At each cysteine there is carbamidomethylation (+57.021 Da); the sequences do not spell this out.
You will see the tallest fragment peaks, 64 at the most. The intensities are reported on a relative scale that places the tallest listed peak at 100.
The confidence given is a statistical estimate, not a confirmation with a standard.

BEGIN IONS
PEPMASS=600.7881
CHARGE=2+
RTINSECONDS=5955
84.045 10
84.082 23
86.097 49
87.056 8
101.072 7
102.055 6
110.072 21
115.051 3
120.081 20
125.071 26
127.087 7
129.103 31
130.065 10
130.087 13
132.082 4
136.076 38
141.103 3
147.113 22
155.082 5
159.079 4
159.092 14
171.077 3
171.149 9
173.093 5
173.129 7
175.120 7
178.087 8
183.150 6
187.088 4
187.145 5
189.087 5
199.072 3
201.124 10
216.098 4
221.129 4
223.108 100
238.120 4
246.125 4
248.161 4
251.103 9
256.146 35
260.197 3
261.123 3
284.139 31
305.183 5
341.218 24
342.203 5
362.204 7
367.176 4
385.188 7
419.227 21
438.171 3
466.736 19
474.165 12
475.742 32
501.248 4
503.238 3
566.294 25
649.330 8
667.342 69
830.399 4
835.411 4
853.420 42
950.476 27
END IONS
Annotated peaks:
m/z 84.082: K-NH3 immonium
m/z 87.056: internal GG-CO
m/z 115.051: internal GG
m/z 120.081: F immonium
m/z 129.103: y1-H2O
m/z 130.087: y1-NH3
m/z 136.076: Y immonium
m/z 147.113: y1
m/z 159.079: internal GT
m/z 159.092: W immonium
m/z 216.098: internal GGT
m/z 223.108: a2
m/z 248.161: y2
m/z 251.103: b2
m/z 256.146: internal PW-CO
m/z 261.123: internal YP
m/z 284.139: internal PW
m/z 305.183: y3
m/z 362.204: y4
m/z 367.176: internal PWT-H2O
m/z 385.188: internal PWT
m/z 419.227: y5
m/z 466.736: y9-H2O++
m/z 475.742: y9++
m/z 566.294: y6
m/z 649.330: y7-H2O
m/z 667.342: y7
m/z 835.411: y8-H2O
m/z 853.420: y8
m/z 950.476: y9
Rank 1: SYPWTFGGGTK
Chance of being right: 99%
Backbone bonds with an ion: 9 of 10; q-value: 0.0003; Precursor neutral mass: 1199.562 Da; Termini: one end was not made by the enzyme

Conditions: For digestion, trypsin was used. The fragmentation method was HCD, and the measurements were made on Q Exactive HF.